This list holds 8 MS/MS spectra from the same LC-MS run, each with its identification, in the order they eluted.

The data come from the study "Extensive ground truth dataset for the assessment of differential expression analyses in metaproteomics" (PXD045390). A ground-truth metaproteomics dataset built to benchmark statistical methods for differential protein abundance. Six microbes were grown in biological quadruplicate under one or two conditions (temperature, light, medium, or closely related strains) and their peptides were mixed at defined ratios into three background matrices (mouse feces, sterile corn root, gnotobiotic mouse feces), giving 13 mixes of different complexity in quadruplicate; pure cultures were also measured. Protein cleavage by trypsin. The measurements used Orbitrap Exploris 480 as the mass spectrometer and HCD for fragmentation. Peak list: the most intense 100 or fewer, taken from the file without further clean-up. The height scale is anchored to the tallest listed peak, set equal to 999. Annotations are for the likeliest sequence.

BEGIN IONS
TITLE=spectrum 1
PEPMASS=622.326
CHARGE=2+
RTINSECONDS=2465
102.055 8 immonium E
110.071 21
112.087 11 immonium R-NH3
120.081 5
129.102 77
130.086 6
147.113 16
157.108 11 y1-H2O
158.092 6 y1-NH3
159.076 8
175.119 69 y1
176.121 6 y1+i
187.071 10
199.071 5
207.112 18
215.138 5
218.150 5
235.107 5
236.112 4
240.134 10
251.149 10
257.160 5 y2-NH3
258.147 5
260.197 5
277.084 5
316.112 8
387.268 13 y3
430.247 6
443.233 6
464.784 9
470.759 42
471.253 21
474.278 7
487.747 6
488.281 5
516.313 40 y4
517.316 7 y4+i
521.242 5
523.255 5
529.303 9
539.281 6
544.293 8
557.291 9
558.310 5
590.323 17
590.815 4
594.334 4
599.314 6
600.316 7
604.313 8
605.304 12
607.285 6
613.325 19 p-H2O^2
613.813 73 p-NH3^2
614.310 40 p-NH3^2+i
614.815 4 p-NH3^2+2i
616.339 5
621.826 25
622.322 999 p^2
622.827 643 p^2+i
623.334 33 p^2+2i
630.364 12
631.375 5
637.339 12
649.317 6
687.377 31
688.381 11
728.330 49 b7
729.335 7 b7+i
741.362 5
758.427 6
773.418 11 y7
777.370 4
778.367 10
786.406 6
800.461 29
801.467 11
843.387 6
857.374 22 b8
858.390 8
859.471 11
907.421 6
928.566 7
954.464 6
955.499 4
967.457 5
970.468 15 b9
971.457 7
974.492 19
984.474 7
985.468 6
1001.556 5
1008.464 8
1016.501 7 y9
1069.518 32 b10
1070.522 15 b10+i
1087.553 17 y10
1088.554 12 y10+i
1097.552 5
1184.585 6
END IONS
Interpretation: RANEAADELVR 99%
Intensity explained: 75%
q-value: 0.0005
Precursor neutral mass: 1242.637 Da
Apparently also in the isolation window: DAEKLAQNNIK (2+), giving 147.113 y1, 187.071 b2, 260.197 y2, 316.112 b3, 488.281 y4, 557.291 b5, 616.339 y5, 687.377 y6, 800.461 y7, 984.474 b9, 1097.552 b10

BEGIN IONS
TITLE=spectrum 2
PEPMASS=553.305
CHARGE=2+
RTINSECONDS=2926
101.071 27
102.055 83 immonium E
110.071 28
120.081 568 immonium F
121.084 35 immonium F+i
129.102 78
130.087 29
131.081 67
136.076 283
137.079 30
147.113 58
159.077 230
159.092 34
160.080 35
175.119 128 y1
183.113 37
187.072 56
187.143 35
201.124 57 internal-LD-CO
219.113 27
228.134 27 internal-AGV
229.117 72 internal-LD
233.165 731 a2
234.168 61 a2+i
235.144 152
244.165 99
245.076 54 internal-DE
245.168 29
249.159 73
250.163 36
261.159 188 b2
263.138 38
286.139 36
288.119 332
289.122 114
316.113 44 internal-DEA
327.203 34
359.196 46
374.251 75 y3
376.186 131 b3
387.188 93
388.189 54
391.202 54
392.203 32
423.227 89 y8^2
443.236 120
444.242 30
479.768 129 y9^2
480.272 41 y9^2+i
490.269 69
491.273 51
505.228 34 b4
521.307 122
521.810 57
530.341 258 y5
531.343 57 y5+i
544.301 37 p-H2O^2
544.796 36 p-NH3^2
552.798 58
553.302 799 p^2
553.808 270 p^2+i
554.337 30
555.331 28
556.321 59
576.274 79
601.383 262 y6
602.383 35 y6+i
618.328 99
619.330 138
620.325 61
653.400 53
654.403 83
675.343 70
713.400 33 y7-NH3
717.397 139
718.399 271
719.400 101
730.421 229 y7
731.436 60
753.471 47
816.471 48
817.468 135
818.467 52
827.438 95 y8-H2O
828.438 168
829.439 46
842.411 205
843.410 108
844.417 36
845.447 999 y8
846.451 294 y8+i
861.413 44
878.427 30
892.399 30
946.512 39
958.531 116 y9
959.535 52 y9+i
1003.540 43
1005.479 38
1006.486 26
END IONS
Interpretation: FLDEAGVAKR 99%
Intensity explained: 54%
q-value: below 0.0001
Precursor neutral mass: 1104.595 Da
Apparently also in the isolation window: TGEVVQVM[Oxidation]PK (2+), giving 147.113 y1, 159.077 b2, 244.165 y2, 288.119 b3, 387.188 b4, 391.202 y3, 490.269 y4, 618.328 y5, 717.397 y6

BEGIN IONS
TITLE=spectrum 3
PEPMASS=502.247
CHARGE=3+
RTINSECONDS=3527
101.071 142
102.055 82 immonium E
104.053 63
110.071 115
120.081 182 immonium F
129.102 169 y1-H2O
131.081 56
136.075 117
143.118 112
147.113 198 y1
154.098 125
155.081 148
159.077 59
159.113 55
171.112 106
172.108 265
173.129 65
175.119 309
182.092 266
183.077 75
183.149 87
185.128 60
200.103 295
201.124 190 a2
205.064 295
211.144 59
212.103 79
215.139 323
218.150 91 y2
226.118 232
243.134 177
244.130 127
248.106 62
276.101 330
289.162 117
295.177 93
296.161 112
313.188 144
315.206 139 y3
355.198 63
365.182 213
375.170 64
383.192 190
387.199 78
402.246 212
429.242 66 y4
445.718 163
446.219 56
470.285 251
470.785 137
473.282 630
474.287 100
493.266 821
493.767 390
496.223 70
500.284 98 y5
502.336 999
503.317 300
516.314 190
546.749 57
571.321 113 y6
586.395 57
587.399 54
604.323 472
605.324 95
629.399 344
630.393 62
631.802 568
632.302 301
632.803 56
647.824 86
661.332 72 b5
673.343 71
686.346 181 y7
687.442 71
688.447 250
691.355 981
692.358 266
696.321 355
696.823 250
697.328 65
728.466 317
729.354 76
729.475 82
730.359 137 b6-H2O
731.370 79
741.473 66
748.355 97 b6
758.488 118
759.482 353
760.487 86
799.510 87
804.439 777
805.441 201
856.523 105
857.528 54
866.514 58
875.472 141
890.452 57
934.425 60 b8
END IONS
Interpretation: DIRFESADAANPAK 90%
Intensity explained: 10%
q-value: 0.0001
Precursor neutral mass: 1503.719 Da
Apparently also in the isolation window: QALSMAINR (2+), giving 175.119 y1, 200.103 b2, 289.162 y2, 313.188 b3, 402.246 y3, 473.282 y4, 604.323 y5, 691.355 y6, 804.439 y7

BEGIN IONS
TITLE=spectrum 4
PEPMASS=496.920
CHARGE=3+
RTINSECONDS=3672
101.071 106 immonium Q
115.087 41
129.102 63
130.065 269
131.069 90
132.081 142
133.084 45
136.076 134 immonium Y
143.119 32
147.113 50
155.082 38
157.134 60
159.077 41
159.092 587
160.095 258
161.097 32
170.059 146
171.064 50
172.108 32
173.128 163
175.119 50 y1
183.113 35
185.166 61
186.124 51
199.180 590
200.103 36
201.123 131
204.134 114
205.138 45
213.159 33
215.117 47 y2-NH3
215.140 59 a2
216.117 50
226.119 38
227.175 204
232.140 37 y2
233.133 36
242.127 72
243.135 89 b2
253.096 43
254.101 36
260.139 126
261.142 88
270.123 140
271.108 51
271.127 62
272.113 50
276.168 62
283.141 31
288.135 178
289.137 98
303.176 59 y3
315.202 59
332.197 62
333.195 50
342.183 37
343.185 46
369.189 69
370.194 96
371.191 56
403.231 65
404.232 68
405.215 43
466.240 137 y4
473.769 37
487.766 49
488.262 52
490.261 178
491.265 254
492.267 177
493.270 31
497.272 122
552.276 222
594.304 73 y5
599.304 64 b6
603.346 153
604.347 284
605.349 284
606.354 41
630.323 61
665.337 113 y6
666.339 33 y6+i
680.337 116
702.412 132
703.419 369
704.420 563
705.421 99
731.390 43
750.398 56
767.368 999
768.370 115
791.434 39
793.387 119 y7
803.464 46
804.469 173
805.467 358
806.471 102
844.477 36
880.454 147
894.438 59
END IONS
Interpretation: IEEGLGPQAQYAGR 90%
Intensity explained: 10%
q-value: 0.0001
Precursor neutral mass: 1487.738 Da

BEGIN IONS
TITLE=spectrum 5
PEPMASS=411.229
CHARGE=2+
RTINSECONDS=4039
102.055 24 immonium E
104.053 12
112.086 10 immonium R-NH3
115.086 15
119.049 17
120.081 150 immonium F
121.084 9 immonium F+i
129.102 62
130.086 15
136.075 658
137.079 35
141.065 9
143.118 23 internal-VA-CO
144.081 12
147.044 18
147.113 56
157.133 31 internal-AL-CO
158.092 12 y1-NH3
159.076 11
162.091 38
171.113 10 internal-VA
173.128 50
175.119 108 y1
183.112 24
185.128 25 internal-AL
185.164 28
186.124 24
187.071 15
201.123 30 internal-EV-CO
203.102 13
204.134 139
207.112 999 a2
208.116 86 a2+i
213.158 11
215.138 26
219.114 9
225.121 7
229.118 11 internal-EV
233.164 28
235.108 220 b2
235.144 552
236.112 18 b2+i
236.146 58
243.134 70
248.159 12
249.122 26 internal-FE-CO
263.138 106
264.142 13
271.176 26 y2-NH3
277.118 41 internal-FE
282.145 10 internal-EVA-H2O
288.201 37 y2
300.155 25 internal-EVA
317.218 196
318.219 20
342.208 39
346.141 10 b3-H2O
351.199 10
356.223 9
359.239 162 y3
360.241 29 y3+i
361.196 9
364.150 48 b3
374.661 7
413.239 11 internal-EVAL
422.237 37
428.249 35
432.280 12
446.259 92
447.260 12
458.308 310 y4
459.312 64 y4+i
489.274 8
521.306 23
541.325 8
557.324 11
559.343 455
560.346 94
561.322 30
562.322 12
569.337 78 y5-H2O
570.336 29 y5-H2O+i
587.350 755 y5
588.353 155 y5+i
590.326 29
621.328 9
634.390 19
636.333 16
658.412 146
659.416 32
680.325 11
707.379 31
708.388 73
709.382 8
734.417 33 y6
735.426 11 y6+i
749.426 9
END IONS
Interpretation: SFEVALR 99%
Intensity explained: 50%
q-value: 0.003
Precursor neutral mass: 820.443 Da
Apparently also in the isolation window: YVIELGK (2+), giving 147.113 y1, 204.134 y2, 263.138 b2, 317.218 y3, 446.259 y4, 559.343 y5, 658.412 y6

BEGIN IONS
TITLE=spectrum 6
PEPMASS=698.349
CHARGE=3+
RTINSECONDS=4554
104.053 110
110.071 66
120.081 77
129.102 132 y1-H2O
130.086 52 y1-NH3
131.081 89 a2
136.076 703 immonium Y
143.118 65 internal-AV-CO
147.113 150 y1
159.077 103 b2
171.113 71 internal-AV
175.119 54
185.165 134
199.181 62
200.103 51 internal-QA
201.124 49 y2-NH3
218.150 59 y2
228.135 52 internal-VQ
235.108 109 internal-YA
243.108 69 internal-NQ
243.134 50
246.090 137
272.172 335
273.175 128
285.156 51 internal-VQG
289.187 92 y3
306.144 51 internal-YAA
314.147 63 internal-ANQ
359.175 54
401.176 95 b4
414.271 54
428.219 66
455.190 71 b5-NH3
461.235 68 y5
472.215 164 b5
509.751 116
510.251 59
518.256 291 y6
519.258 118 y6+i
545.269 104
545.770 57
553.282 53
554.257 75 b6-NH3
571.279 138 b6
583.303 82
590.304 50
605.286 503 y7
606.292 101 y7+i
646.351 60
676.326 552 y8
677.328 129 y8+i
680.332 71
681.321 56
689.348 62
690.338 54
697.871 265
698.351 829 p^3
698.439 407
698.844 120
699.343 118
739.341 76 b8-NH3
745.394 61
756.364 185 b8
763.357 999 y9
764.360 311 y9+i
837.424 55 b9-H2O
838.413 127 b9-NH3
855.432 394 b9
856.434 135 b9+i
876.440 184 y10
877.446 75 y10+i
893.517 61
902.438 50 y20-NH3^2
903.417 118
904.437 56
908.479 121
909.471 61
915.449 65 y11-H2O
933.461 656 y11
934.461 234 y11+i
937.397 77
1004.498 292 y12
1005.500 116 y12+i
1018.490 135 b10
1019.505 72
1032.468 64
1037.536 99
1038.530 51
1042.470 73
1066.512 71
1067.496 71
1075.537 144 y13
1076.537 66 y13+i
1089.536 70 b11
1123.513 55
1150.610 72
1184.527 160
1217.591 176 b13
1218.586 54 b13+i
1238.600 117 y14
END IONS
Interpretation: SANQAVQGVYAAGLSASGGDAAK 99%
Intensity explained: 69%
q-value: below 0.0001
Precursor neutral mass: 2092.025 Da
Apparently also in the isolation window: MNLEYVNNSALK (2+), giving 246.090 b2, 359.175 b3, 646.351 y6, 908.479 y8, 1150.610 y10

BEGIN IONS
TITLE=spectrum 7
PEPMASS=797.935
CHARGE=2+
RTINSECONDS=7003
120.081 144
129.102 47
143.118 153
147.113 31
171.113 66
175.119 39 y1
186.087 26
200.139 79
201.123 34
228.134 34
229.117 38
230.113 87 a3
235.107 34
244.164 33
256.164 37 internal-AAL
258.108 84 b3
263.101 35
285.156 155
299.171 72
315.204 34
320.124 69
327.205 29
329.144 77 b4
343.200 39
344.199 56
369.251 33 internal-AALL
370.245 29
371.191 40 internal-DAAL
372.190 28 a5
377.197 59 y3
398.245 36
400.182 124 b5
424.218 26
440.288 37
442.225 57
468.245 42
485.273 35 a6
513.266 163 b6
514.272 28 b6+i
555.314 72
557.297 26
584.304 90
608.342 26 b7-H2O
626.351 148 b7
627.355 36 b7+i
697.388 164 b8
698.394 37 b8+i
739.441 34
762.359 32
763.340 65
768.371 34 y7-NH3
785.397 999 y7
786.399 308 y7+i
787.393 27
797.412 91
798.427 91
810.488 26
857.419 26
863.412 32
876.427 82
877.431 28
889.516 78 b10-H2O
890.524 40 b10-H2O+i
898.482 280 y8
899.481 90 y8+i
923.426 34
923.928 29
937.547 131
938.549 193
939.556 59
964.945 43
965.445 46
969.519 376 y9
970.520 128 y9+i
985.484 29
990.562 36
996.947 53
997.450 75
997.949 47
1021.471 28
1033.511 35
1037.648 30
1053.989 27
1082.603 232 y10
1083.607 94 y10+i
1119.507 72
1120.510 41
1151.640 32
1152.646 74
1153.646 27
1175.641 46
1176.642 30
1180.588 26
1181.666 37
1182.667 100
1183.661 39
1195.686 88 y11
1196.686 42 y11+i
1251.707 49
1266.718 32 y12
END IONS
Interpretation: AADAALLALPPVDAMR 99%
Intensity explained: 53%
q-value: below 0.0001
Precursor neutral mass: 1593.855 Da
Apparently also in the isolation window: LDKSPAFILTQFGLTGDNVTEK (3+), giving 147.113 y1, 229.117 b2, 762.359 y7, 863.412 y8, 1033.511 y10, 1180.588 y11

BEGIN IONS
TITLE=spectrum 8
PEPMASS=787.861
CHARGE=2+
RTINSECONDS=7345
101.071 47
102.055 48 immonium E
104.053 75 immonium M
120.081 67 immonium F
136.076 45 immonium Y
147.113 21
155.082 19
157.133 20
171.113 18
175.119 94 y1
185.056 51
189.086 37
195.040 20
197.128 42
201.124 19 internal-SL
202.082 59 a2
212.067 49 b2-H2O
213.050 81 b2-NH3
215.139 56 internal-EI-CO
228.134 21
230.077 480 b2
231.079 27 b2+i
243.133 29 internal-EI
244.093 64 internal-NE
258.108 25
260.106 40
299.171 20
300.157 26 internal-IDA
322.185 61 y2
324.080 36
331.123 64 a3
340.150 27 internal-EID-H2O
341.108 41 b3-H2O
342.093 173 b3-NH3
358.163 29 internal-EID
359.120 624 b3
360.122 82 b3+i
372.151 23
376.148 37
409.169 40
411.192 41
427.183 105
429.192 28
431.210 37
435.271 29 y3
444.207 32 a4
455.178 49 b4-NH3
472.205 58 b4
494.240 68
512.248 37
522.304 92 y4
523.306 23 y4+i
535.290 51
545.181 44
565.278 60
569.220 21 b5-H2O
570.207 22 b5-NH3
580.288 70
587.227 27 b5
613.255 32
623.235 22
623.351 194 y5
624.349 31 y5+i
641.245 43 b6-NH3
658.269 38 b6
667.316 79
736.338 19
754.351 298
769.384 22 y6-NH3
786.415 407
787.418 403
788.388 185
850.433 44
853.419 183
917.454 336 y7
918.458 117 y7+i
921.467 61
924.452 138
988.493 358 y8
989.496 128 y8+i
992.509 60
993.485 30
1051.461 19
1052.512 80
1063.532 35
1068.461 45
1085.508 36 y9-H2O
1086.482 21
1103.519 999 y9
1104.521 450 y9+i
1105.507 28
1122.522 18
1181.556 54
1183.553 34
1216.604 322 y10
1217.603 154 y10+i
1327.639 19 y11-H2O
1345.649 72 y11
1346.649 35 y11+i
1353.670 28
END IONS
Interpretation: DNEIDAMYTSLFR 99%
Intensity explained: 64%
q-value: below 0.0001
Precursor neutral mass: 1573.707 Da
Apparently also in the isolation window: STSNPYDFVGLMQAVSSGNYAR (3+), giving 189.086 b2, 580.288 y5, 667.316 y6, 754.351 y7, 853.419 y8, 924.452 y9, 1052.512 y10, 1068.461 b10, 1183.553 y11